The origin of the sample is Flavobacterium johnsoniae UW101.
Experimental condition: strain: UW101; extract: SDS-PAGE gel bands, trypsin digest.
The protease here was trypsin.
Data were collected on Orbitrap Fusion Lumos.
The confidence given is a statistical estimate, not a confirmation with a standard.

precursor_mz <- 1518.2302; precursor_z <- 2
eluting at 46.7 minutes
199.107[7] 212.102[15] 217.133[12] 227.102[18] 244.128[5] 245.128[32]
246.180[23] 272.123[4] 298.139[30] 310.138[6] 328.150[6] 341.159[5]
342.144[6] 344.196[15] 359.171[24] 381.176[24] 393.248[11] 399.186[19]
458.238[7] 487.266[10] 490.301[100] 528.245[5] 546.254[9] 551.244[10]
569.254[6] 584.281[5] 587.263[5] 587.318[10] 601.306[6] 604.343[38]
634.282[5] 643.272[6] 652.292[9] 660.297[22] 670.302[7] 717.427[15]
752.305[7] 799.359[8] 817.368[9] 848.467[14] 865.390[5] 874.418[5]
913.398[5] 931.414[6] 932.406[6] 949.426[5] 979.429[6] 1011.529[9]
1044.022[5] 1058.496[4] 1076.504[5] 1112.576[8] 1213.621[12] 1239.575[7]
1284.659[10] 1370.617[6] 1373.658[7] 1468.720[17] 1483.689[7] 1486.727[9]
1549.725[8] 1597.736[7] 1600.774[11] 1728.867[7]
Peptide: TSTPEATFNPNFKNW(ox)ATTYMINPFVK (very strong, 99%)
Elemental formula: C140H203N33O41S
Theoretical neutral mass: 3034.4535 Da
Precursor mass error: -2.5 ppm
Species: Flavobacterium johnsoniae
Residues the ladder does not order: T1-T3, P4-A6, T7-N9, P10-F12, V25-K26
Interpreted peaks: y2 246.180, y3 393.248, y4 490.301, y5 604.343, y6 717.427, y7 848.467, y8 1011.529, y9 1112.576, y10 1213.621, y11 1284.659, y12 1486.727, y13 1600.774, y14 1728.867, y17^2+ 1044.022, y23^2+ 1373.658, b6 587.263, b9 949.426, b14 1549.725, y5-NH3 587.318, y12-H2O 1468.720, b3-H2O 272.123, b6-H2O 569.254, b7-H2O 670.302, b8-H2O 817.368, b9-H2O 931.414, internal TP 199.107, internal NP 212.102, internal PF-CO 217.133, internal PE 227.102, internal PF 245.128, internal PEA 298.139, internal TPE-H2O 310.138, internal TPE 328.150, internal PFV 344.196, internal FNP 359.171, internal TPEA 399.186, internal NPFV 458.238, internal PNFK 487.266, internal PEATF 546.254, internal PNFKN 601.306, internal PEATFN 660.297